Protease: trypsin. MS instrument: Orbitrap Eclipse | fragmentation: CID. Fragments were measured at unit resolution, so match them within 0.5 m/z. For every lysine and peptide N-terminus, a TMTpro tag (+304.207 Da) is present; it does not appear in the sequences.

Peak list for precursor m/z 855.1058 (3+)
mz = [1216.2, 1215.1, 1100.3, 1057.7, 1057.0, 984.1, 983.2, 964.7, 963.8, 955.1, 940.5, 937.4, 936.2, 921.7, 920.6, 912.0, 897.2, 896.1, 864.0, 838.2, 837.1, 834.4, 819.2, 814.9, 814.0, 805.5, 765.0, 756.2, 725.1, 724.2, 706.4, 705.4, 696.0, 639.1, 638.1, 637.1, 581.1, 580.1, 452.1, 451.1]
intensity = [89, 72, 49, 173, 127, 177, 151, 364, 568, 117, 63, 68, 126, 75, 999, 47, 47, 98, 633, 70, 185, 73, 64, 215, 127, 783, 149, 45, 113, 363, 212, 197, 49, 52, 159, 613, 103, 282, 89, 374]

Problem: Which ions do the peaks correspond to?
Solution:
* 451.1 = y1 +K
* 580.1 = y2 +E
* 637.1 = y3 +G
* 724.2 = y4 +S
* 837.1 = y5 +L
* 936.2 = y6 +V
* 834.4 = y13^2
* 696.0 = b3 +DFE
* 1100.3 = b7
* 765.0 = b11^2
* 814.0 = b12^2 +V
* 864.0 = b13^2 +V
* 920.6 = b14^2 +L
* 963.8 = b15^2 +S
* 1057.0 = b17^2 +GE
* 819.2 = y5-H2O
* 983.2 = b16-H2O^2
* 805.5 = y12^2 or b12-H2O^2
* 452.1 = y1 M+1
* 581.1 = y2 M+1
* 638.1 = y3 M+1
* 725.1 = y4 M+1
* 838.2 = y5 M+1
* 937.4 = y6 M+1

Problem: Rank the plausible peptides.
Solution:
#1 DFESLGM(ox)DPDTVVLSGEK: confident

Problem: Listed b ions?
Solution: b3, b7, b11, b12, b13, b14, b15 and b17.

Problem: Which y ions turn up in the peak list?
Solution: y1, y2, y3, y4, y5, y6 and y13.